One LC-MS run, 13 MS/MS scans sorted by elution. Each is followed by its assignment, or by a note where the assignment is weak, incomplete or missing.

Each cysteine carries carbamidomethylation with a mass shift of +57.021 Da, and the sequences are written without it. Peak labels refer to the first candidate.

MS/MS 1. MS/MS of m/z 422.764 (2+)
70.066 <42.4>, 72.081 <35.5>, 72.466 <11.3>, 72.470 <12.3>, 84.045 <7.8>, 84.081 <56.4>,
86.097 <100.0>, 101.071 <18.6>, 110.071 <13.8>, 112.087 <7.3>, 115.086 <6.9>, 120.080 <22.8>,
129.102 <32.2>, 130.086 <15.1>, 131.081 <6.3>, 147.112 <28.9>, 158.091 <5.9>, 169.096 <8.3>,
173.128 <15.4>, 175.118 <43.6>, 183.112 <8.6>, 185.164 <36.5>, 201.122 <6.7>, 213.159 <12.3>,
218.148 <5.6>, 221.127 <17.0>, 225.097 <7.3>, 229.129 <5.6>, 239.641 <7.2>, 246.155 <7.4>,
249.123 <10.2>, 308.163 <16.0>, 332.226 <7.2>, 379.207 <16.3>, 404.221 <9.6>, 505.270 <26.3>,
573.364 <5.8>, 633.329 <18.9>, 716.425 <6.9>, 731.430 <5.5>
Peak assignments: y1 +K at 147.112 | y2 +A at 218.148 | y7 at 716.425 | y1-H2O at 129.102 | y1-NH3 at 130.086 | y2-NH3 at 201.122 | b2-NH3 at 169.096 | Imm-Q-NH3 at 84.045 | Imm-K-NH3 at 84.081 | Imm-L/I at 86.097 | Imm-Q at 101.071
Best candidate: KGLSQLAK, favoured, 65%

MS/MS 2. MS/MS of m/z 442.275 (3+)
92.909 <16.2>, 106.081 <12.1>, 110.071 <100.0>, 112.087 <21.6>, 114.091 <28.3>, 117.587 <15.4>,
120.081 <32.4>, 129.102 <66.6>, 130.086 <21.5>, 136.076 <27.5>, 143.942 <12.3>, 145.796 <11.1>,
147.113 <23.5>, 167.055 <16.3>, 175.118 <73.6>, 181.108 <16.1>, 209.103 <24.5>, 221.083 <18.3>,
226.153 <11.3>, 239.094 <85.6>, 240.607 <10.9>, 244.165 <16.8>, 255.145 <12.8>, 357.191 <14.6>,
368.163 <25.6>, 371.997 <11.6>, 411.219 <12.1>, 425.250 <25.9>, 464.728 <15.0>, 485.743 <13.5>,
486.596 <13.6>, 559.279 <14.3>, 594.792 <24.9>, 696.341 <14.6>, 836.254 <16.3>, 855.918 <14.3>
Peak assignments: no ion series assigned
Best candidate: unassigned

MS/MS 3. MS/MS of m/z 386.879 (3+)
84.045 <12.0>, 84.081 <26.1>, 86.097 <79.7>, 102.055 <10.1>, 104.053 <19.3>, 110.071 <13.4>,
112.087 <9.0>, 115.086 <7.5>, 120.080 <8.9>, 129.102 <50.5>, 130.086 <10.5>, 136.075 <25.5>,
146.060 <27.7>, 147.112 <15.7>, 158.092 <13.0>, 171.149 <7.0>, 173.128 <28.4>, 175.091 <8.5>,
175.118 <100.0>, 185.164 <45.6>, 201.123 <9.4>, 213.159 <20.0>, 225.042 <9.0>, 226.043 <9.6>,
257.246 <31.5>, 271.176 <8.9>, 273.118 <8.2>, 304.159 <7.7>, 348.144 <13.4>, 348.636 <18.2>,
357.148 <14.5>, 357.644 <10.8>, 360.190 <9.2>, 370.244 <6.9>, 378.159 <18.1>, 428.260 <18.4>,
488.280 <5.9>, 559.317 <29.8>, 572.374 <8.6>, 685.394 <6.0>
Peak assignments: y1 +R at 175.118 | y4 +PVG at 428.260 | y6 +KE at 685.394 | y1-NH3 at 158.092 | a2 at 175.091 | Imm-E-H2O at 84.045 | Imm-K-NH3 at 84.081 | Imm-L/I at 86.097 | Imm-E at 102.055 | Imm-M at 104.053 | Imm-R-NH3 at 112.087
Best candidate: MAASLKEPVGR, outside chance, 30%

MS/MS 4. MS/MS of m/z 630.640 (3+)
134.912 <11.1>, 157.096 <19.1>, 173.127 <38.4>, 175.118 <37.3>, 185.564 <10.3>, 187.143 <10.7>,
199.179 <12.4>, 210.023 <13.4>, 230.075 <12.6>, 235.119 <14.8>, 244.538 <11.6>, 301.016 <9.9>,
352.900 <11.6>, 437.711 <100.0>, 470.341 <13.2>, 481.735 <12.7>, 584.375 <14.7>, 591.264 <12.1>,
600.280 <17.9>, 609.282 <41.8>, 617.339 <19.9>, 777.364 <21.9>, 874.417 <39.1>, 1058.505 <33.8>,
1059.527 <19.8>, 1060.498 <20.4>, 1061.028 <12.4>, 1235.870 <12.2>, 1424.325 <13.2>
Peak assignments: no ion series assigned
Best candidate: no reliable match

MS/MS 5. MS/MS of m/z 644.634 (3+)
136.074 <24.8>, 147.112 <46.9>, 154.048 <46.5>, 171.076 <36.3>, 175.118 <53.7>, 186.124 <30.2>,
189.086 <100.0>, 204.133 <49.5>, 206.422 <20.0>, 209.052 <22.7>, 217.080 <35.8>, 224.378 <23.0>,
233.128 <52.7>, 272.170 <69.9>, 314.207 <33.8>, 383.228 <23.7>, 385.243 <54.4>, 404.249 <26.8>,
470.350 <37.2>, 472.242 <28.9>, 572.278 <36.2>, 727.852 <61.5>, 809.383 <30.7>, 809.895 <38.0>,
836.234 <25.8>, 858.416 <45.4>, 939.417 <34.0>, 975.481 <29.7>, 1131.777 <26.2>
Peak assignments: no ion series assigned
Best candidate: unknown

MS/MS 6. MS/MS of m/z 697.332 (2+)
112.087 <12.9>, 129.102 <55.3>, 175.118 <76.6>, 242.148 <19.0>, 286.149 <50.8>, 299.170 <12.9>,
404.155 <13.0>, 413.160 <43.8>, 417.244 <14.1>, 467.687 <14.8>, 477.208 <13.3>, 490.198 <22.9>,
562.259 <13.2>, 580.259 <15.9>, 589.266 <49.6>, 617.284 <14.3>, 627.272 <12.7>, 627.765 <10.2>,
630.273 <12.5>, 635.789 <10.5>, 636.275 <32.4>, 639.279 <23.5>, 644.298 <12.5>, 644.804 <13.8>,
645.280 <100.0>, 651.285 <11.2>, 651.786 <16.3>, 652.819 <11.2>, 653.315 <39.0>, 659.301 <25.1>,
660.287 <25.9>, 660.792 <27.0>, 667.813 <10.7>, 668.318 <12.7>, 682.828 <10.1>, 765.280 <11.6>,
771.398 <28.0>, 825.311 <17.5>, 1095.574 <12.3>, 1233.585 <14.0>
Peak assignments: no ion series assigned
Best candidate: no peptide assigned

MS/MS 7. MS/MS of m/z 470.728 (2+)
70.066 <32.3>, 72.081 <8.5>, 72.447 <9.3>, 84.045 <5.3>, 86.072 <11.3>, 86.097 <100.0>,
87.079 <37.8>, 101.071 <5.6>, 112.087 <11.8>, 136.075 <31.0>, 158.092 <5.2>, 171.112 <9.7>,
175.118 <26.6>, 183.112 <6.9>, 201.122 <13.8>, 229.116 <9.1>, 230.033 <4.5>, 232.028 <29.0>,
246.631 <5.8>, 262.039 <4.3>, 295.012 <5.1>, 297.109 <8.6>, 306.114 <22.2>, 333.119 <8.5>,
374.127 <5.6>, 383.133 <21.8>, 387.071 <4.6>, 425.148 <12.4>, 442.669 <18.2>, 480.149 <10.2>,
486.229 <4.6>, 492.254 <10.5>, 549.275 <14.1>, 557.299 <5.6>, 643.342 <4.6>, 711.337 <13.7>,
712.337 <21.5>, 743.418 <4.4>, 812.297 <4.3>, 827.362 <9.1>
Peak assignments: y1 +R at 175.118 | y4 +PGY at 492.254 | y4^2 at 246.631 | y5 +G at 549.275 | y6 +Y at 712.337 | y7 +D at 827.362 | b2 +ID at 229.116 | y1-NH3 at 158.092 | a2 at 201.122 | Imm-P at 70.066 | Imm-L/I at 86.097 | Imm-R-NH3 at 112.087 | Imm-Y at 136.075
Best candidate: IDYGPGYR, probable, 90%
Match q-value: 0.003
Taxon: Nitrospira moscoviensis

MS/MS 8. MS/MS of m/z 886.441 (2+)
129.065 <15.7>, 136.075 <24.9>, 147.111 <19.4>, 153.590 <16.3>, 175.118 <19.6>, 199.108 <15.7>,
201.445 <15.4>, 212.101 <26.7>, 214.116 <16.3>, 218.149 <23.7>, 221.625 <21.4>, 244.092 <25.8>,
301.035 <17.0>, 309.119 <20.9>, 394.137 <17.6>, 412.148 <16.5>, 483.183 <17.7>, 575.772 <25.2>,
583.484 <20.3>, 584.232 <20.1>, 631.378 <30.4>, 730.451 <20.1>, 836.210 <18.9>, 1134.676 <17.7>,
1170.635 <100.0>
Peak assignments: y1 +K at 147.111 | y2 +A at 218.149 | y7 at 631.378 | y8 +V at 730.451 | y13 at 1170.635 | b5-H2O at 412.148 | b6-H2O at 483.183 | b7-H2O at 584.232 | int GA at 129.065 | int TP at 199.108 | int GAD at 244.092
Best candidate: EGADGATPSANAVAASALAK, probable, 90%
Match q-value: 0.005
Taxon: Nitrospira moscoviensis

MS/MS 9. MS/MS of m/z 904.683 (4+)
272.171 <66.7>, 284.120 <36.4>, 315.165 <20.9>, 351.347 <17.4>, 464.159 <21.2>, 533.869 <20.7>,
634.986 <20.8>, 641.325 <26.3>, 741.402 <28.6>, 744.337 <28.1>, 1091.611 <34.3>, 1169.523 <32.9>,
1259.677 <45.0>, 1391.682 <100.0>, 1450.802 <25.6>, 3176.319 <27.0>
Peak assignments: no ion series assigned
Best candidate: no reliable match

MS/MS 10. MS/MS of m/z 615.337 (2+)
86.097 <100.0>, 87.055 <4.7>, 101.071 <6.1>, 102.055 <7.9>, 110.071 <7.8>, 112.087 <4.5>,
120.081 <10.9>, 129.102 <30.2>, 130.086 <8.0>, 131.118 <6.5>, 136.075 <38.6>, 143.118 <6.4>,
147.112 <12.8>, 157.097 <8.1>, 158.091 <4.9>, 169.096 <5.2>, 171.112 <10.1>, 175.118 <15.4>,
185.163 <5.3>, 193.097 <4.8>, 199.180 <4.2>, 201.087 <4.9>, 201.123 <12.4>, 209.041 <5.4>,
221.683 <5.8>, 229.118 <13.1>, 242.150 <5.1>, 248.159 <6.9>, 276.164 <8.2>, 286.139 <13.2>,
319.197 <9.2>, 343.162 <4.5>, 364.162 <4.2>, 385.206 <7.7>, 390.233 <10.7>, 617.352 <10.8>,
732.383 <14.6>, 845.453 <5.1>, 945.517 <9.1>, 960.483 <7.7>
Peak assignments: no ion series assigned
Best candidate: no reliable match

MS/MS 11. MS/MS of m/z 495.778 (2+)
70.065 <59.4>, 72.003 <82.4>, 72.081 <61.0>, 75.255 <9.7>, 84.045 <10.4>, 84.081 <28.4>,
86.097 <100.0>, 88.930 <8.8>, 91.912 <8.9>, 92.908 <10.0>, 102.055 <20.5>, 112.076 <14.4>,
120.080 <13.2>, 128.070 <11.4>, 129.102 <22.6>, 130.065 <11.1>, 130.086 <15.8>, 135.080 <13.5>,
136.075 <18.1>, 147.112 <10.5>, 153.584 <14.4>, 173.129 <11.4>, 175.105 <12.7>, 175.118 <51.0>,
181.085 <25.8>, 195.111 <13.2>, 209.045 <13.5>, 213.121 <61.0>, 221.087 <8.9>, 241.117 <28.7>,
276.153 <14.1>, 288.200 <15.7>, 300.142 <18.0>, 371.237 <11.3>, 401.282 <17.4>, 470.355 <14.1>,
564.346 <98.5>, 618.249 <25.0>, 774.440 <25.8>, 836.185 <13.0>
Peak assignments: no ion series assigned
Best candidate: none found

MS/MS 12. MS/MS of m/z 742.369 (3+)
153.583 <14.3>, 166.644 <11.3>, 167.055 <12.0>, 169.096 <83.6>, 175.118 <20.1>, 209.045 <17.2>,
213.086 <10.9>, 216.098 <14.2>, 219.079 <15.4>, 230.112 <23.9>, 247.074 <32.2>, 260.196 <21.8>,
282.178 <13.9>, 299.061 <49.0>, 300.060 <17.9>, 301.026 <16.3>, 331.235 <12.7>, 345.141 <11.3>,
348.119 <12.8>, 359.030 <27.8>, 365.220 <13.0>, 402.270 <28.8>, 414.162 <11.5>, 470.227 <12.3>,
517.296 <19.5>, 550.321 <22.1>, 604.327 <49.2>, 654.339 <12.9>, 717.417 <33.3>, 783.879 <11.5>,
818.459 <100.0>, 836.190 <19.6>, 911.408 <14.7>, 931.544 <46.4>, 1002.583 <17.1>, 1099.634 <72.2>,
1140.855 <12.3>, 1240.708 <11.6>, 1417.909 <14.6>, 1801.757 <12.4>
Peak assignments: no ion series assigned
Best candidate: unknown

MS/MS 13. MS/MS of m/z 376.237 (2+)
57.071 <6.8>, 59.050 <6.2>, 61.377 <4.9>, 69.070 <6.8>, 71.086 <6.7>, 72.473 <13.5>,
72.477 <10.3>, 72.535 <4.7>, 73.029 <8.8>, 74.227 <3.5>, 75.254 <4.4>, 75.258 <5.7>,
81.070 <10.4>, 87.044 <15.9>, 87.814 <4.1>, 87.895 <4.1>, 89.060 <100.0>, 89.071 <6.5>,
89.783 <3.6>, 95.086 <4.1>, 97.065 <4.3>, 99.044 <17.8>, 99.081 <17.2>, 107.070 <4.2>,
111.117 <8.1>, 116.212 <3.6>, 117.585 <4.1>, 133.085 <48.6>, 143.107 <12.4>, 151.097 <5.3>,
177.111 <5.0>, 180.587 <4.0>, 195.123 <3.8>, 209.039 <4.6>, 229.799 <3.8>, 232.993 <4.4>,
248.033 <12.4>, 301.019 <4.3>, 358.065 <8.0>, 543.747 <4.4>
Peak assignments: no ion series assigned
Best candidate: no peptide assigned

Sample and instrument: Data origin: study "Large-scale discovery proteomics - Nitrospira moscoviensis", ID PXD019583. Derived from Nitrospira moscoviensis. Peptides were generated by digestion with trypsin. The instrument used was Q Exactive.